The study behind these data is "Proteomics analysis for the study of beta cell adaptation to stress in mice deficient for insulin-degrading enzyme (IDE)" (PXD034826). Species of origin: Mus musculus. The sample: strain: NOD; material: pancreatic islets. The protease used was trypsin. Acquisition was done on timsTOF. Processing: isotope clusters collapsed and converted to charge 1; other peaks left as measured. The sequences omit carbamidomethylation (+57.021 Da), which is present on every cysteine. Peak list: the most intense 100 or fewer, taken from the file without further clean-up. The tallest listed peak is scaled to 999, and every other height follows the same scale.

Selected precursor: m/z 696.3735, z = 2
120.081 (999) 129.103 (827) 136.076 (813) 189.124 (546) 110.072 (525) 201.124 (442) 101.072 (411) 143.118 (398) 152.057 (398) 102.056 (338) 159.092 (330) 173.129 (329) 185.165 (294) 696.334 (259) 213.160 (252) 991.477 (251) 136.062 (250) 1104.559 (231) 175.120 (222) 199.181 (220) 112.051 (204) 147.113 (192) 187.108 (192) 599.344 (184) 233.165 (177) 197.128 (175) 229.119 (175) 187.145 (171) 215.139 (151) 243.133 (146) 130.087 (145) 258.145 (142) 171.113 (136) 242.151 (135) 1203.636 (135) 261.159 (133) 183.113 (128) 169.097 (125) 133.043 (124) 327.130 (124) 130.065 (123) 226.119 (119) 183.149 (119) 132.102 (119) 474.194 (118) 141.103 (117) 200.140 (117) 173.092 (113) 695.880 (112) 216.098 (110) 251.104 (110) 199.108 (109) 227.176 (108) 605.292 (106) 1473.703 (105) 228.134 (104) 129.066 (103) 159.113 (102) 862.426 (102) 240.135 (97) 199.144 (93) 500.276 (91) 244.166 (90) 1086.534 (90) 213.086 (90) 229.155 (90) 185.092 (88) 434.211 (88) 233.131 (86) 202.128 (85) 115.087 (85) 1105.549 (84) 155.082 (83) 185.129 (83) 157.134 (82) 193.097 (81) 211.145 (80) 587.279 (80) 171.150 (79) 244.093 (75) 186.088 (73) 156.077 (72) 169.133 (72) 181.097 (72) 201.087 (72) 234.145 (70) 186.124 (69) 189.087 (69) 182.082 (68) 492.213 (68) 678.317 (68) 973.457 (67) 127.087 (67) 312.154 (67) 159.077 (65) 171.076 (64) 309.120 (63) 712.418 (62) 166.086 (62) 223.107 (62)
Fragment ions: y2 +VA (189.124), b4 (492.213), b5 +L (605.292), b7 +KE (862.426), b8 +E (991.477), b9 +L (1104.559), b10 +V (1203.636), y2-H2O (171.113), b3-H2O (327.130), b4-H2O (474.194), b5-H2O (587.279), b8-H2O (973.457), b9-H2O (1086.534), a1 (102.056), a2 (189.087), int LKEE (500.276), immonium Q (101.072), immonium F (120.081)
Proposed peptides:
1) ESQFLKEELVVA [high, 99%]
Share of listed intensity explained: 24% | Cleavages seen: 6 of 11 | Peptide ends: one end was not made by the enzyme